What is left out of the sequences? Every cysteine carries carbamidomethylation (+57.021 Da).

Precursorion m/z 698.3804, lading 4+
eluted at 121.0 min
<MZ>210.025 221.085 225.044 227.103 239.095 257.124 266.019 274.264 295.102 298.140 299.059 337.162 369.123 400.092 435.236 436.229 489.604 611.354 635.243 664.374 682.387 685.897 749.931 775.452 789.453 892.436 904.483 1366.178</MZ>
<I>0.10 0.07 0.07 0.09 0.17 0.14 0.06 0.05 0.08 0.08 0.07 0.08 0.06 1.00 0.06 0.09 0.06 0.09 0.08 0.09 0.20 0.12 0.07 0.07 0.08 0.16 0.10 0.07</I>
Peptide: AGVGALAAAPEAGQQQPSNALLPYALRR
Probability: 0.60
Matched peaks: 611.354 b8+ | 664.374 b9-H2O+ | 682.387 b9+ | 685.897 y12++ | 749.931 y13++ | 775.452 y6+

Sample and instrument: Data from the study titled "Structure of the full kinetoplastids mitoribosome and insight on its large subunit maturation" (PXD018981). Species listed for the study: Leishmania tarentolae and Trypanosoma cruzi cruzi. Proteolysis: trypsin. Data were collected on Q Exactive.